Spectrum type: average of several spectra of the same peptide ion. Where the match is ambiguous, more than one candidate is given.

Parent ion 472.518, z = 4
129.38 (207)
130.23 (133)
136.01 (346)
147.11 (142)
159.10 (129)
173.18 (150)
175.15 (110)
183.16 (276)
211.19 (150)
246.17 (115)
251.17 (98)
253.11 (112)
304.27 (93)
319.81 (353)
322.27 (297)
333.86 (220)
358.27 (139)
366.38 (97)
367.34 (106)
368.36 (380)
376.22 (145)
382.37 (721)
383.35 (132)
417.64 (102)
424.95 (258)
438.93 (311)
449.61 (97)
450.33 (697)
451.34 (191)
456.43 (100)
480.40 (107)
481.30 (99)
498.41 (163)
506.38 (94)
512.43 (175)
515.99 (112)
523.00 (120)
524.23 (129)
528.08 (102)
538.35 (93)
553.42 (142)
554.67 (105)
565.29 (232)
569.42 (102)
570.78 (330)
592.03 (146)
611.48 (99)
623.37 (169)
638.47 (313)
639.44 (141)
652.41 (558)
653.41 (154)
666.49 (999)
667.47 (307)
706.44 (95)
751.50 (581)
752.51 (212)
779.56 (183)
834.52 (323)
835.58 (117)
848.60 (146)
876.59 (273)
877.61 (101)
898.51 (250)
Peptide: IPLREGLPLM(+15.99)VSDFRK
P(correct): 99%
Mods: oxidation on M10
Calculated mass: 1886.0448 Da
Explained intensity: 48%
Bond coverage: 11 of 15
Interpreted peaks:
- y1, 147.11
- y3, 450.33
- y4, 565.29
- y5, 652.41
- y6, 751.50
- y6++, 376.22
- y7, 898.51
- y8++, 506.38
- y10++, 611.48
- b2, 211.19
- b4, 480.40
- b6, 666.49
- b6++, 333.86
- b7, 779.56
- b8, 876.59
- b8++, 438.93
- a2, 183.16
- a6, 638.47
- y3 iso1, 451.34
- y5 iso1, 653.41
- b6 iso1, 667.47
- y6 iso1, 752.51
- b8 iso1, 877.61

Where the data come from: Derived from Zea mays. Fragmentation mode: HCD. The fragment scans are low resolution (about ±0.5 m/z).